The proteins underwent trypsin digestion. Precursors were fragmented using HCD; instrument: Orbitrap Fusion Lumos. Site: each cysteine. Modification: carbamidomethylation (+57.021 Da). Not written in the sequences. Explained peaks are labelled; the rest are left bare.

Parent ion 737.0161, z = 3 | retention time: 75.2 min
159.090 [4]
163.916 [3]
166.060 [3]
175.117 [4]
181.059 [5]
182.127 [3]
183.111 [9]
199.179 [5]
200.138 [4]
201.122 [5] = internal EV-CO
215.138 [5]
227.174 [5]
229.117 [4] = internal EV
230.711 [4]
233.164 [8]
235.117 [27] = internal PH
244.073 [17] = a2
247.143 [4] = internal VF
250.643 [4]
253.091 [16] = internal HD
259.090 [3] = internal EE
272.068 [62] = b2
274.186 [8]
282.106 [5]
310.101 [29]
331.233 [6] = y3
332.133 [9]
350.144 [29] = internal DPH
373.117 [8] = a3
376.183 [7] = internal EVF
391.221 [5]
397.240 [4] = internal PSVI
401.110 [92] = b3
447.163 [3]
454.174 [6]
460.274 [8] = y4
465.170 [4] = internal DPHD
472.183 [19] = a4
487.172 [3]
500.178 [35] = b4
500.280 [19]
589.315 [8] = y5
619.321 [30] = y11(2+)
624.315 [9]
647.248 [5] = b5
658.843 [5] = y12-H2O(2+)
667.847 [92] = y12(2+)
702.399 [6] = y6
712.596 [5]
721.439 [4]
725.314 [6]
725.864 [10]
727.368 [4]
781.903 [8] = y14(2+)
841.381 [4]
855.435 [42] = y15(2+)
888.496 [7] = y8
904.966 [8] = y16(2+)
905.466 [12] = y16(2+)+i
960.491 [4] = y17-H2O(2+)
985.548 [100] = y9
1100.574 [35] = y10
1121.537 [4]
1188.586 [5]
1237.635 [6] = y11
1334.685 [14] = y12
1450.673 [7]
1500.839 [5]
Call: (pyro)-QCEVFLDPHDPSVIEEALK
Estimated confidence: 0.99
Error: -6.5 ppm; Observed mass: 2208.026 Da; Order not fixed by the main ion series: Q1-C2, L6-D7, S12-V13, A17-K19